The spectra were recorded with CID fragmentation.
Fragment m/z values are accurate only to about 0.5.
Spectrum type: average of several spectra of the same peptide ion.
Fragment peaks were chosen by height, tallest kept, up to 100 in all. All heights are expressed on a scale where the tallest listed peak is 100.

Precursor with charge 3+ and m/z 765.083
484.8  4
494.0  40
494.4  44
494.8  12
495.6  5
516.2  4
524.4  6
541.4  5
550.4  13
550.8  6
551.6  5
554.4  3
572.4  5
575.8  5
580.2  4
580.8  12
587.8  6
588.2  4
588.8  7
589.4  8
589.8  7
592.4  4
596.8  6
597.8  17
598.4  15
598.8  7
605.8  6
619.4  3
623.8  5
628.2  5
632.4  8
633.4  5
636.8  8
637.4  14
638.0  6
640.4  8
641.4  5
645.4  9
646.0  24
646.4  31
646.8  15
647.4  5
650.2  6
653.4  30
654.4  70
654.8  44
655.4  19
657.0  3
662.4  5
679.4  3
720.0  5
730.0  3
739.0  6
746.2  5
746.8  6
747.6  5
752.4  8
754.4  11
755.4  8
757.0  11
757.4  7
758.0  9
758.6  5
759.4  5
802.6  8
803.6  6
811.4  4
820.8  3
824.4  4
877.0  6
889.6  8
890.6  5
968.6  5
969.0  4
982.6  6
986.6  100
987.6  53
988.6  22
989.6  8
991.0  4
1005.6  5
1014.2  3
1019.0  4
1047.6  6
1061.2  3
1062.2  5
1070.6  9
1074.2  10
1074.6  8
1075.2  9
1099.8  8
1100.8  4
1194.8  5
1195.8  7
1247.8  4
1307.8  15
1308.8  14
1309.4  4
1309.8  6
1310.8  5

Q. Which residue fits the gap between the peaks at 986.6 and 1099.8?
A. The interval measures 113.2 and matches leucine or isoleucine (L/I), residue mass 113.1.

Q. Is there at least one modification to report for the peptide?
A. No modification to report.

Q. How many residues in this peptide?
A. Its length is 21 residues.

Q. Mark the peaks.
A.
m/z 494.0: y9++
m/z 550.4: y10++
m/z 597.8: b11++
m/z 619.4: b6+
m/z 637.4: y6-H2O+
m/z 645.4: b12-H2O++
m/z 654.4: b12++
m/z 802.6: y7+ or y14++
m/z 889.6: y8+
m/z 890.6: y8+ isotope
m/z 986.6: y9+
m/z 987.6: y9+ isotope
m/z 1047.6: b10+
m/z 1074.2: b20++
m/z 1099.8: y10+
m/z 1100.8: y10+ isotope
m/z 1307.8: b12+
m/z 1308.8: b12+ isotope

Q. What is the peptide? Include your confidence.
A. VITHAPANNEFLPSFNPIALK
Conf.: 99%

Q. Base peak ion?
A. The ion y9+ accounts for m/z 986.6: the last 9 residues (PSFNPIALK), charge 1+.

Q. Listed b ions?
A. b6, b10, b11, b12 and b20.

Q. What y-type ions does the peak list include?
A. y8, y9 and y10.

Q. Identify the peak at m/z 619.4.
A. The peak at m/z 619.4 belongs to b6+, i.e. the first 6 residues (VITHAP), charge 1+.